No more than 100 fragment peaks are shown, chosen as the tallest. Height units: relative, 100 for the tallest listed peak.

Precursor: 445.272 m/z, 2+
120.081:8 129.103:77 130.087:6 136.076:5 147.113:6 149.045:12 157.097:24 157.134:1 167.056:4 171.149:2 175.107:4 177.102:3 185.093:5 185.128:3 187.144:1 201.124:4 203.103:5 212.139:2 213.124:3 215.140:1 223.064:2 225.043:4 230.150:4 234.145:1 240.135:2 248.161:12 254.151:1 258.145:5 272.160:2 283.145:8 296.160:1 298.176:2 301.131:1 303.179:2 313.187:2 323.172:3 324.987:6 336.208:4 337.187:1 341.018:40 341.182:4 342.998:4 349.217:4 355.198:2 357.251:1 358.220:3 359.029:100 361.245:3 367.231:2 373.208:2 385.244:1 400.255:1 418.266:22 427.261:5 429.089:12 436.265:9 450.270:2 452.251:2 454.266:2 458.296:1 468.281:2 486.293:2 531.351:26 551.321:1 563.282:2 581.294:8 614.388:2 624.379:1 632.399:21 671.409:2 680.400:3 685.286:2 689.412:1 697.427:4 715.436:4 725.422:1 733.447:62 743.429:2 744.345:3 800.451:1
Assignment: GVTTLGLTK 0.99
Modified residues: none
Elemental formula: C39H72N10O13
Share of listed intensity explained: 54%
Bonds covered: 7 of 8
From protein: Alpha/beta-tubulin-N-acetyltransferase 9 (NAT9, Q9BTE0)
Species: Homo sapiens
Residues whose order the peaks leave open: G1-V2
Peak assignments:
- 129.103: a2
- 733.447: y7
- 531.351: y5
- 157.097: b2
- 418.266: y4
- 632.399: y6
- 248.161: y2
- 436.265: prec-H2O²⁺
- 147.113: y1
- 130.087: y1-NH3
- 258.145: b3
- 203.103: internal TT
- 185.093: internal TT-H2O
- 201.124: y4-NH3²⁺
- 230.150: a3
- 175.107: internal TT-CO
- 341.182: b4-H2O
- 715.436: y7-H2O
- 358.220: y7-H2O²⁺
- 361.245: y3
- 272.160: internal TLG
- 367.231: y7²⁺
- 614.388: y6-H2O
- 373.208: internal TTLG
- 240.135: b3-H2O
- 454.266: b5-H2O
- 743.429: b8
- 215.140: internal TL
- 725.422: b8-H2O
- 187.144: internal TL-CO
- 385.244: internal TLGL
- 624.379: b7-H2O
- 254.151: internal TLG-H2O
- 400.255: y4-H2O

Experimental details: Sample organism: Homo sapiens. Fragmentation was carried out by HCD.